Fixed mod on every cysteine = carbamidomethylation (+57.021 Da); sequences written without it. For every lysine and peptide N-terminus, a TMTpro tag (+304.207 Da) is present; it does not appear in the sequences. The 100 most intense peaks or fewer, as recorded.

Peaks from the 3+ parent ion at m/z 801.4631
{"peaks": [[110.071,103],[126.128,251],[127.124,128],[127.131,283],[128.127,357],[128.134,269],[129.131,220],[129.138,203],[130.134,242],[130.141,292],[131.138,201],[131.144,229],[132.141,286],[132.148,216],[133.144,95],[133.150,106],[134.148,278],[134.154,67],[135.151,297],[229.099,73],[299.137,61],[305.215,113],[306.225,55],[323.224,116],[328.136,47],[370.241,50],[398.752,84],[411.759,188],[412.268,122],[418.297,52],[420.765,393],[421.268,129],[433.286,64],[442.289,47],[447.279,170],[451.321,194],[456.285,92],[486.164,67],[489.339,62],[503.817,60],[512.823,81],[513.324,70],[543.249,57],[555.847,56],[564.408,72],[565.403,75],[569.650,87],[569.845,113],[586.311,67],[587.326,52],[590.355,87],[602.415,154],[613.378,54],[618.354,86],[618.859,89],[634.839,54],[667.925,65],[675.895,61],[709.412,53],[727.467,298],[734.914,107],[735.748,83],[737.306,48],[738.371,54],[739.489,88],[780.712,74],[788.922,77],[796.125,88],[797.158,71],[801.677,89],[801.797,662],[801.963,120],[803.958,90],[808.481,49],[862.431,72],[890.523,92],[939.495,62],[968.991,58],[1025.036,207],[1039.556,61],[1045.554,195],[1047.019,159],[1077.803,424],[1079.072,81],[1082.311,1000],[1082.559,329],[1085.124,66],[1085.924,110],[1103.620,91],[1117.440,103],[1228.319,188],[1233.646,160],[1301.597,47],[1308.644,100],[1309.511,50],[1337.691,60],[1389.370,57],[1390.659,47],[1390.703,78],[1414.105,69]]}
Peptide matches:
1. IALHTALNNPYYYLK, high, 99%
Explained intensity: 49%
Cleavages seen: 12 of 14
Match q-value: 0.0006
Protein match: Origin recognition complex subunit 3 (ORC3, Q9UBD5)
Position in protein: 597-611
Order not fixed by the main ion series: N9-Y11
Assignments: 420.765 (b5++), 128.127 (reporter), 727.467 (y3), 135.151 (reporter), 130.141 (reporter), 132.141 (reporter), 127.131 (reporter), 134.148 (reporter), 128.134 (reporter), 126.128 (reporter), 130.134 (reporter), 131.144 (reporter), 129.131 (reporter), 132.148 (reporter), 129.138 (reporter), 131.138 (reporter), 451.321 (y1), 411.759 (b5-H2O++), 447.279 (b6-H2O++), 602.415 (b3), 421.268 (b5++ 13C), 127.124 (reporter), 569.845 (b8++), 305.215 (intact tag), 133.150 (reporter), 110.071 (imm H), 133.144 (reporter), 890.523 (y4), 456.285 (b6++), 618.859 (b9-NH3++ 13C), 739.489 (b4), 618.354 (b9-NH3++), 512.823 (b7++), 564.408 (y2), 513.324 (b7++ 13C), 134.154 (reporter), 489.339 (b2), 503.817 (b7-H2O++), 418.297 (b1), 370.241 (b4++)

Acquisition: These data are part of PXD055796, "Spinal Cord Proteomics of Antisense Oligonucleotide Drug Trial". Origin (species): Homo sapiens. The sample: run type: fraction series; material: spinal cord tissue; extract: high-pH reversed-phase peptide fraction; fraction: 43. The peptides result from digestion with trypsin. The fragmentation method was HCD, and the measurements were made on Orbitrap Astral.